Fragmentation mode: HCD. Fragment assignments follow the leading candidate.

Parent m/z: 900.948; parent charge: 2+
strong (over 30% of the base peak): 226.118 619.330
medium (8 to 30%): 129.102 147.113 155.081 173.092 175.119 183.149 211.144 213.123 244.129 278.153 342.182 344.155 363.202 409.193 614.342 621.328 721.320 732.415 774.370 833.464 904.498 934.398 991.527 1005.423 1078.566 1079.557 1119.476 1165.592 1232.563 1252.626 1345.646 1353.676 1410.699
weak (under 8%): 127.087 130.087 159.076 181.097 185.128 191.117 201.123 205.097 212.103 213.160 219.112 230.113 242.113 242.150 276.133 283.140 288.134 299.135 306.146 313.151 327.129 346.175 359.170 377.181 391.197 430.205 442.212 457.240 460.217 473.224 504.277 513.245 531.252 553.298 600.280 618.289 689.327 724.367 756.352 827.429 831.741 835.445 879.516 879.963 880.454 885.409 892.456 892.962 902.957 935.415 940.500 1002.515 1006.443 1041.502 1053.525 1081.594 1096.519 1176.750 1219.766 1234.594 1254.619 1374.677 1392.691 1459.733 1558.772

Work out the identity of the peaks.
y1 +K 147.113, y2 +M 278.153, y3 +M 409.193, y5 +PL 619.330, y6 +L 732.415, y7 +T 833.464, y8 +A 904.498, y9 +S 991.527, y10 +S 1078.566, y11 +S 1165.592, y12 +S 1252.626, y13 +T 1353.676, y14 +G 1410.699, b2 +AT 173.092, b3 +A 244.129, b4 +F 391.197, b15 1392.691, y1-18 129.102, y1-17 130.087, b2-18 155.081, b3-18 226.118, b5-18 430.205, b6-18 531.252, b7-18 618.289, b15-18 1374.677, a4 363.202, int GT 159.076, int LP-28 183.149, int AF-28 191.117, int FG 205.097, int LP 211.144, int AF 219.112, int AFG 276.133, int FGT-18 288.134, int FGT 306.146, int PLM 342.182, int TAFG 377.181, int PLMM 473.224

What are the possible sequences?
ATAFGTSSSSATLPLMMK
Estimated confidence: firm

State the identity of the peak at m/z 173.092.
The peak at m/z 173.092 comes from b2, that is, the first 2 residues (AT), charge 1+.

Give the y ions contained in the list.
y1, y2, y3, y5, y6, y7, y8, y9, y10, y11, y12, y13 and y14.

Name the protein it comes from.
Neutral amino acid transporter B(0) (SLC1A5, Q15758), residues 345 to 362.

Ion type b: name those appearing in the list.
b2, b3, b4 and b15.